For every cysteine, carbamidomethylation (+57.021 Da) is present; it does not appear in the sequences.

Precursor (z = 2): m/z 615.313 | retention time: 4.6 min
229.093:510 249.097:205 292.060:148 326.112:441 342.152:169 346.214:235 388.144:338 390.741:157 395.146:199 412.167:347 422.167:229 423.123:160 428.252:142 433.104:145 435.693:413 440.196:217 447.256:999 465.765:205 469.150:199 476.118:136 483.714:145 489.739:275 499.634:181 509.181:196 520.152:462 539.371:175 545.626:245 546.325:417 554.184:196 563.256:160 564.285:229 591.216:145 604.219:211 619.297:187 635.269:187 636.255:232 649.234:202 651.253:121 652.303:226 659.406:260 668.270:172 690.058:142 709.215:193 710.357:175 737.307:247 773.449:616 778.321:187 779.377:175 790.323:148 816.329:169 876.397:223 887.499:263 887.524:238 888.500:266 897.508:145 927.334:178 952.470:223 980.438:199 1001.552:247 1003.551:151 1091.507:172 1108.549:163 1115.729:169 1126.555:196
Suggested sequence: NNNNNIVTQAK 99%
Modifications: none; Calculated mass: 1228.6160 Da; Explained intensity: 29%; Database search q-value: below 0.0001; Neutral mass: 1228.611 Da; Order not fixed by the main ion series: Q9-K11
Fragment matches:
229.093  b2+
326.112  b3-NH3+
346.214  y3+
428.252  internal-NIVT
447.256  y4+
546.325  y5+
659.406  y6+
773.449  y7+
887.499  y8+
888.500  y8+ isotope
1001.552  y9+

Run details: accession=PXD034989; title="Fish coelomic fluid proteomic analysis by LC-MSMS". The digest was prepared with trypsin. The mass spectrometer used for acquisition was timsTOF Pro.